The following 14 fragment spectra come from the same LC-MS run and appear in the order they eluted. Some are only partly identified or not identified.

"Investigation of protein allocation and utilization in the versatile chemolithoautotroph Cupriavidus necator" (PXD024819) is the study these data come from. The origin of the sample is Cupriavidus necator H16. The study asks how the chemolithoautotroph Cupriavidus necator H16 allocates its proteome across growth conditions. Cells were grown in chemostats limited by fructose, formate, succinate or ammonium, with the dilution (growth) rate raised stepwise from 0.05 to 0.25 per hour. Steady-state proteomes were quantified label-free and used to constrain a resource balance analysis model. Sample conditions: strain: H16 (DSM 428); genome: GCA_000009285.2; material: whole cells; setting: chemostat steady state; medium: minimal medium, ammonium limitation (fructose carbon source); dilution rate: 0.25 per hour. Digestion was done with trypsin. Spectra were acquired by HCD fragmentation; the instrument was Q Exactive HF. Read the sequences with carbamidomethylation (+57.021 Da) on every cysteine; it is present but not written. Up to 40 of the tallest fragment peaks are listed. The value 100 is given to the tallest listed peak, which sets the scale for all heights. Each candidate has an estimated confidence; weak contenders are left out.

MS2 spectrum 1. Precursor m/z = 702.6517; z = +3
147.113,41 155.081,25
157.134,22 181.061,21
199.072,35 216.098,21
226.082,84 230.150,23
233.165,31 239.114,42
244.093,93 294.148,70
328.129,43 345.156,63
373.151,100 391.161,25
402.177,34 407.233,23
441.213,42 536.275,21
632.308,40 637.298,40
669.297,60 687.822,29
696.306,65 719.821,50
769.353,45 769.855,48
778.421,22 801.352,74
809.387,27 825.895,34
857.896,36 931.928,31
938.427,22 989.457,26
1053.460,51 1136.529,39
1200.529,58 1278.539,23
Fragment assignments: 147.11 y1; 216.10 a2; 226.08 b2-H2O; 230.15 y2-CH4SO; 239.11 int(TH); 244.09 b2; 294.15 y2; 373.15 b3-H2O; 391.16 b3; 402.18 int(YTH); 407.23 y3; 536.28 y4; 632.31 y5-CH4SO; 637.30 y10-CH4SO++; 669.30 y10++; 687.82 y11-CH4SO++; 696.31 y5; 719.82 y11++; 769.35 y12-CH4SO++; 769.86 y12-CH4SO++ 13C; 801.35 y12++; 809.39 y6; 825.90 y13-CH4SO++; 857.90 y13++; 938.43 y7; 989.46 y8-CH4SO; 1053.46 y8; 1136.53 y9-CH4SO; 1200.53 y9; 1278.54 b10-H2O
Top candidate: ENFLYTHFDEICEIM(ox)K picked at isotope +1
Probability: 99%
Modified residues: oxidation on M15

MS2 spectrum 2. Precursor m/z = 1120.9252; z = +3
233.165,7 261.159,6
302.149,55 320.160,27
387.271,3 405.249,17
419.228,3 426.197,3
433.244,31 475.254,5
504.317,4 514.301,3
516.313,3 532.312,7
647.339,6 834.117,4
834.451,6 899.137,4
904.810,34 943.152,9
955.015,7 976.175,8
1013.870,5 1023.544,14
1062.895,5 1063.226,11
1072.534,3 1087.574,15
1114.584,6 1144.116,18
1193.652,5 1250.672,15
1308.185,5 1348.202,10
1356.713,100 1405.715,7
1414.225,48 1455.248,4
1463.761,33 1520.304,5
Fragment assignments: 233.17 int(FI-CO); 261.16 int(FI); 302.15 b3-H2O; 320.16 b3; 387.27 y3; 405.25 a4; 426.20 int(PDNV); 433.24 b4; 475.25 int(FIVD); 504.32 a5; 514.30 b5-H2O; 516.31 y4; 532.31 b5; 647.34 b6; 955.02 y17++; 1013.87 y27+++; 1023.54 y18++; 1062.90 y28+++; 1063.23 y28+++ 13C; 1072.53 b10; 1087.57 y19++; 1114.58 prec-NH3+++; 1144.12 y20++; 1193.65 y21++; 1250.67 y22++; 1308.19 y23++; 1348.20 y24-NH3++; 1356.71 y24++; 1405.72 y25-NH3++; 1414.23 y25++; 1455.25 y26-NH3++; 1463.76 y26++; 1520.30 y27++
Top candidate: ATFIVDPDNVIQHVSVNNLNVGRNPEEVLR picked at isotope +2
Probability: 90%
Modified residues: none

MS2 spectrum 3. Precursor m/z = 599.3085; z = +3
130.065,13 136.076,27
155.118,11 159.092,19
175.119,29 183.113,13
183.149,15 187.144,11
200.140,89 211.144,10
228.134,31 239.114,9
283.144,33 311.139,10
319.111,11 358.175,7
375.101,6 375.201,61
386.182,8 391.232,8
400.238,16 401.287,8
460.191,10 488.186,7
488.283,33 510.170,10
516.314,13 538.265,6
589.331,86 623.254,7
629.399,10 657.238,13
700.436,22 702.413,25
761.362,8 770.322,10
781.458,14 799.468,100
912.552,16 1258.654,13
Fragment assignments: 159.09 imm W; 175.12 y1; 239.11 b2; 386.18 b3; 401.29 y3; 516.31 y4; 629.40 y5; 700.44 y6; 761.36 b6
Top candidate: THFFVEWM(ox)ALDLIR picked at isotope +2
Probability: 90%
Modified residues: oxidation on M8

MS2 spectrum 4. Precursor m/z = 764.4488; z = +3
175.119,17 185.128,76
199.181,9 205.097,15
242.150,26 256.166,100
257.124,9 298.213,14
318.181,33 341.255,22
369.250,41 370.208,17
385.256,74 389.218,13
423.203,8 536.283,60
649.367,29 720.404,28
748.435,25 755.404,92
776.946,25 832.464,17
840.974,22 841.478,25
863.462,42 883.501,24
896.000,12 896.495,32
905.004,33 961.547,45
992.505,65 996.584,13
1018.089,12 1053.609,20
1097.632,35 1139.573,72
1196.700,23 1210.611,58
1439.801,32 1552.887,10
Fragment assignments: 175.12 y1; 185.13 b2; 242.15 int(LQ); 256.17 b3; 257.12 int(QQ); 298.21 int(IAI); 341.26 a4; 369.25 b4; 370.21 int(LQQ); 385.26 y3; 720.40 y13++; 755.40 y7; 776.95 y14++; 832.46 y15-NH3++; 840.97 y15++; 841.48 y15++ 13C; 883.50 y8; 896.00 y16-H2O++; 896.50 y16-NH3++; 905.00 y16++; 961.55 y17++; 996.58 y9; 1018.09 y18++; 1053.61 y19++; 1097.63 y10; 1196.70 y11; 1439.80 y13; 1552.89 y14
Top candidate: AIAILQQIGWVTLKPGTDPIR picked at isotope +1
Probability: 99%
Modified residues: none

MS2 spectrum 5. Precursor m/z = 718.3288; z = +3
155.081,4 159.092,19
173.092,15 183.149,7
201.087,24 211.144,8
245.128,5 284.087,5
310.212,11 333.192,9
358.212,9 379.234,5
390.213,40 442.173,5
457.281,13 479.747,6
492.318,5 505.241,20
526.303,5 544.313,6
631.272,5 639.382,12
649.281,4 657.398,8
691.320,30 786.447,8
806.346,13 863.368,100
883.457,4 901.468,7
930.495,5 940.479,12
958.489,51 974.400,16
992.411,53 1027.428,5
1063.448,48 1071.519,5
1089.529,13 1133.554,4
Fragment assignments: 159.09 imm W; 173.09 int(AE-CO); 183.15 int(PI-CO); 201.09 int(AE); 211.14 int(PI); 245.13 b2; 310.21 int(PIV); 333.19 y2; 358.21 b3; 390.21 y3; 457.28 b4; 505.24 y4; 526.30 b5-H2O; 544.31 b5; 639.38 b6-H2O; 657.40 b6; 691.32 y5; 786.45 b7; 806.35 y6; 863.37 y7; 883.46 b8-H2O; 901.47 b8; 930.50 a9; 940.48 b9-H2O; 958.49 b9; 974.40 y8-H2O; 992.41 y8; 1063.45 y9; 1071.52 b10-H2O; 1089.53 b10
Top candidate: FPIVSIEDGMAEGDWDGWK picked at isotope +1
Probability: 95%
Modified residues: none

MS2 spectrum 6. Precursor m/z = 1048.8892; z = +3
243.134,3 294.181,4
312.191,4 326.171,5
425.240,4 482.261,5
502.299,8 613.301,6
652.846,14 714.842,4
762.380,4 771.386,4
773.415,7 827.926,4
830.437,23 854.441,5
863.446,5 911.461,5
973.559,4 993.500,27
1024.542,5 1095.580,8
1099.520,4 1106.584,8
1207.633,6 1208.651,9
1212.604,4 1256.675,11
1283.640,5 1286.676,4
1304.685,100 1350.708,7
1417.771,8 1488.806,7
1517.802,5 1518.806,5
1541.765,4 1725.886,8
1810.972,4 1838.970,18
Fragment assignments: 243.13 b2; 294.18 int(LPT-H2O); 312.19 int(LPT); 326.17 b3-H2O; 425.24 b4-H2O; 482.26 b5-H2O; 502.30 y4; 613.30 b6-H2O; 652.85 y12++; 714.84 b13++; 762.38 b14-H2O++; 771.39 b14++; 773.42 y7; 827.93 b15++; 830.44 y8; 854.44 b16-H2O++; 863.45 b16++; 993.50 y9; 1106.58 y10; 1207.63 y11; 1256.68 y23++; 1286.68 y12-H2O; 1304.69 y12; 1350.71 y25++; 1417.77 y13; 1488.81 y14; 1541.77 b14; 1725.89 b16; 1810.97 a17; 1838.97 b17
Top candidate: ELTVGMPQTERDALLALPTLYGGVDVIDR picked at isotope +2
Probability: 99%
Modified residues: none

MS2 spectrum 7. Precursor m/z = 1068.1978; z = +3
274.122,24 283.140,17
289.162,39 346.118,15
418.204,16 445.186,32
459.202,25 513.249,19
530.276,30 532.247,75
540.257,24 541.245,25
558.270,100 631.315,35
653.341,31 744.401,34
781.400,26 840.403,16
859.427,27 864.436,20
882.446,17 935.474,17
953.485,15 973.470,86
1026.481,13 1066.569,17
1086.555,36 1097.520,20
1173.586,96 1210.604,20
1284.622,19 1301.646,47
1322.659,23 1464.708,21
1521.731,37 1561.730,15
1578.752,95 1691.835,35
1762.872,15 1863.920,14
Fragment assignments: 274.12 b2; 283.14 int(PGQ); 289.16 y3; 346.12 int(CAN); 418.20 y4; 445.19 int(CANV); 459.20 b4; 530.28 a5; 532.25 y5; 540.26 b5-H2O; 541.25 b5-NH3; 558.27 b5; 631.32 y6; 653.34 int(PGQWAI); 744.40 y7; 840.40 b8; 859.43 y8; 973.47 y9; 1026.48 b9; 1086.56 y10; 1097.52 b10; 1173.59 y11; 1210.60 b11; 1284.62 y12-NH3; 1301.65 y12; 1322.66 y25++; 1464.71 y13; 1521.73 y14; 1561.73 y15-NH3; 1578.75 y15; 1691.84 y16; 1762.87 y17; 1863.92 y18
Top candidate: LCANVPGQWAIQTALGGYQSINDLVNEGGR picked at isotope +1
Probability: 99%
Modified residues: only the fixed ones

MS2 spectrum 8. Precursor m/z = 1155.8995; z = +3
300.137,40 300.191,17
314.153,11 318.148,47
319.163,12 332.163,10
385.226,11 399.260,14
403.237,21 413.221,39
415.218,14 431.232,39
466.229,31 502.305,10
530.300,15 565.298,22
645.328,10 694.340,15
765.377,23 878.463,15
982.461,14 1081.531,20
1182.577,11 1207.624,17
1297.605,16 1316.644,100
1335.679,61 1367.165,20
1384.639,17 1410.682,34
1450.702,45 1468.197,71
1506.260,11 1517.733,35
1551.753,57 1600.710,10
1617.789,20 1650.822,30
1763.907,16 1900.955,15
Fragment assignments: 300.14 b3-H2O; 300.19 int(SLV); 314.15 int(MSL-H2O); 318.15 b3; 319.16 y3; 332.16 int(MSL); 403.24 a4; 413.22 b4-H2O; 431.23 b4; 466.23 y4; 502.31 a5; 530.30 b5; 565.30 y5; 694.34 y6; 765.38 y7; 878.46 y8; 1207.62 y11; 1316.64 y24++; 1335.68 y13; 1367.17 y25++; 1410.68 y26++; 1450.70 y14; 1551.75 y15; 1650.82 y16; 1763.91 y17; 1900.96 y18
Top candidate: VMSLVNSTPEFTEQHLVTN(deam)GASELLAEVFGDK picked at isotope +2
Probability: 90%
Modified residues: deamidation on N19

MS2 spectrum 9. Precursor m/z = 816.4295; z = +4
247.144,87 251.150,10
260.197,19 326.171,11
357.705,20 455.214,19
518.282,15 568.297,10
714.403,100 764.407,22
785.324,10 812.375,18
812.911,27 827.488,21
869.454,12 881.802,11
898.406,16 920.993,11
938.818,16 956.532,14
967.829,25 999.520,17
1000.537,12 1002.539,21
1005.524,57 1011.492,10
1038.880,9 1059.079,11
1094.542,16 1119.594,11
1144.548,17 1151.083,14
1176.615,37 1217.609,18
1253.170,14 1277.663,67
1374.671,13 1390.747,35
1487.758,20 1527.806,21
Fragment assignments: 247.14 b2; 251.15 int(LH); 260.20 y2; 326.17 int(PVE); 357.71 y6++; 455.21 int(PVEE); 518.28 y4; 568.30 int(PVEEL); 714.40 y6; 764.41 y13++; 827.49 y7; 938.82 y25+++; 956.53 y8; 967.83 y26+++; 1002.54 y17++; 1005.52 y27+++; 1059.08 y18++; 1119.59 y9; 1144.55 b11; 1176.62 y10; 1217.61 b22++; 1253.17 y22++; 1277.66 y11; 1390.75 y12; 1527.81 y13
Top candidate: FVLSN(deam)GHGSMLIYSLLHLTGYELPVEELK picked at isotope +2
Probability: 90%
Modified residues: deamidation on N5

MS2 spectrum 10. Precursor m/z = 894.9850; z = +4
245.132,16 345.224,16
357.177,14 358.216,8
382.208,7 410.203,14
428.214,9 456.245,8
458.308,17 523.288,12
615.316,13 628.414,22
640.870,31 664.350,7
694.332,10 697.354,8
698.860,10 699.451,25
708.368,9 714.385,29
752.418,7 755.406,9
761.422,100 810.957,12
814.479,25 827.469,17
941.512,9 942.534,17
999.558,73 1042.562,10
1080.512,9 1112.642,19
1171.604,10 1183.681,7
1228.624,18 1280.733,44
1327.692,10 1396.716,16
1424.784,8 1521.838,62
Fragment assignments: 245.13 b2; 345.22 y3; 357.18 int(EQV); 358.22 b3; 410.20 int(PGSPA); 458.31 y4; 523.29 int(PGSPAL); 615.32 b5; 628.41 y6; 640.87 y13++; 697.35 b6-NH3; 699.45 y7; 714.39 b6; 752.42 y16-H2O++; 761.42 y16++; 810.96 y17++; 814.48 y8; 827.47 b7; 941.51 b8; 942.53 y9; 999.56 y10; 1042.56 b9; 1112.64 y11; 1171.60 b10; 1183.68 y12; 1228.62 b11; 1280.73 y13; 1327.69 b12; 1396.72 b13-H2O; 1424.78 y15; 1521.84 y16
Top candidate: MLIEQVLNTEGVSLAGALDVPGSPALGQDAGLLLGR picked at isotope +2
Probability: 99%
Modified residues: none

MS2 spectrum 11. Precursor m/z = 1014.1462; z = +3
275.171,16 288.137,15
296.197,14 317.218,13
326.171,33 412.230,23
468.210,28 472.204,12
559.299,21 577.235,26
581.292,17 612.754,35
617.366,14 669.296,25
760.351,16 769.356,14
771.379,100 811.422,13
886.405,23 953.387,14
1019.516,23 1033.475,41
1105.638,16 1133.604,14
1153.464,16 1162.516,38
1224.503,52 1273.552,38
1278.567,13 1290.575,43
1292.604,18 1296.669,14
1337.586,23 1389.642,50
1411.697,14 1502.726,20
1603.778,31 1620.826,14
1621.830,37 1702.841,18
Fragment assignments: 275.17 y3; 288.14 b3; 412.23 y4; 559.30 y5; 771.38 y7; 886.41 y8; 953.39 b9; 1033.48 y9; 1153.46 b11; 1162.52 y10; 1224.50 b12; 1273.55 y11-NH3; 1290.58 y11; 1337.59 b13; 1389.64 y12; 1502.73 y13; 1603.78 y14; 1702.84 y15
Top candidate: VMGAM(ox)QDGFAEAIVTLVQEFDPDFHAGK picked at isotope +1
Probability: 80%
Also possible: VM(ox)GAMQDGFAEAIVTLVQEFDPDFHAGK picked at isotope +1, probability 15%
Positional isomers that this scan does not fully resolve.

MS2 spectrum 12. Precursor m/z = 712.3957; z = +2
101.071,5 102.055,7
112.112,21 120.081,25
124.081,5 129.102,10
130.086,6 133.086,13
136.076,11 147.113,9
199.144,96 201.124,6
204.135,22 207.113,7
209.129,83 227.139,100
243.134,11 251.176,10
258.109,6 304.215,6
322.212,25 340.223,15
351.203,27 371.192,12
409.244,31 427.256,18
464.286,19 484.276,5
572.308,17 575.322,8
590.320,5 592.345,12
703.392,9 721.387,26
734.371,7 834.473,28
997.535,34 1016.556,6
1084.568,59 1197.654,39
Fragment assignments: 101.07 imm Q; 102.06 imm E; 112.11 a1; 120.08 imm F; 129.10 y1-H2O; 130.09 y1-NH3; 136.08 imm Y; 147.11 y1; 199.14 a2; 201.12 int(SL); 204.14 y2; 209.13 b2-H2O; 227.14 b2; 243.13 int(LE); 258.11 int(EQ); 322.21 b3-H2O; 340.22 b3; 351.20 y3; 371.19 int(LEQ); 409.24 b4-H2O; 427.26 b4; 464.29 y4; 484.28 int(LEQL); 572.31 b5-H2O; 575.32 y5-NH3; 590.32 b5; 592.35 y5; 721.39 y6; 834.47 y7; 997.54 y8; 1084.57 y9; 1197.65 y10
Top candidate: (+26)-ISLSYLEQLFGK
Probability: 90%
Modified residues: an acetaldehyde adduct on the N-terminus

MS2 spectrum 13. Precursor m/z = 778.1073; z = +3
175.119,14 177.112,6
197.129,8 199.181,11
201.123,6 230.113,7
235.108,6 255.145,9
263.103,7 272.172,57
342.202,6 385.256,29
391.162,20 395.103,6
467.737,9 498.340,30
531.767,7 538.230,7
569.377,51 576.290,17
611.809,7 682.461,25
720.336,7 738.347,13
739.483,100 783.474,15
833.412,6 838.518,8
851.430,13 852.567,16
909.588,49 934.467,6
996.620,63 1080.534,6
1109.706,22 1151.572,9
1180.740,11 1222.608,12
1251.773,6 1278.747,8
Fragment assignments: 175.12 y1; 201.12 int(SL); 230.11 int(TQ); 235.11 a2; 255.15 y2-NH3; 263.10 b2; 272.17 y2; 385.26 y3; 391.16 b3; 498.34 y4; 538.23 b4; 569.38 y5; 682.46 y6; 720.34 b6-H2O; 738.35 b6; 739.48 y7; 833.41 b7-H2O; 851.43 b7; 852.57 y8; 909.59 y9; 934.47 b8-H2O; 996.62 y10; 1080.53 b9; 1109.71 y11; 1151.57 b10; 1180.74 y12; 1222.61 b11; 1251.77 y13
Top candidate: FDQFSLLTQAALSGLGIALIPR picked at isotope +1
Probability: 99%
Modified residues: none

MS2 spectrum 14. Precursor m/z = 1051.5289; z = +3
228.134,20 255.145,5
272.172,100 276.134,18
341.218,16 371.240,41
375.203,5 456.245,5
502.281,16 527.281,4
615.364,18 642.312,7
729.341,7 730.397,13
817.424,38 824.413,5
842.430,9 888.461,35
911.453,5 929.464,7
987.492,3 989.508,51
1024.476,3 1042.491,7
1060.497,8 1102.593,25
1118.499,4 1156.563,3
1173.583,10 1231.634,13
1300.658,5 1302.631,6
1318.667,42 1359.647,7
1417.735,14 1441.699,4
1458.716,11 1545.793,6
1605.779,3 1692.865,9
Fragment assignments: 228.13 b2; 255.15 y2-NH3; 272.17 y2; 276.13 int(FQ); 341.22 b3; 371.24 y3; 375.20 int(VFQ); 456.25 b4; 502.28 y4; 527.28 b5; 615.36 y5; 642.31 b6; 729.34 b7; 730.40 y6; 817.42 y7; 824.41 b8-H2O; 842.43 b8; 888.46 y8; 911.45 b9-H2O; 929.46 b9; 989.51 y9; 1042.49 b10-H2O; 1060.50 b10; 1102.59 y10; 1156.56 b11-NH3; 1173.58 b11; 1231.63 y11; 1300.66 y12-H2O; 1302.63 b12; 1318.67 y12; 1359.65 b13; 1417.74 y13; 1441.70 b14-NH3; 1458.72 b14; 1545.79 y14; 1605.78 b15; 1692.87 y15
Top candidate: NLIDADSLSMIEGVFQVSELTASDIMVPR picked at isotope +2
Probability: 99%
Modified residues: none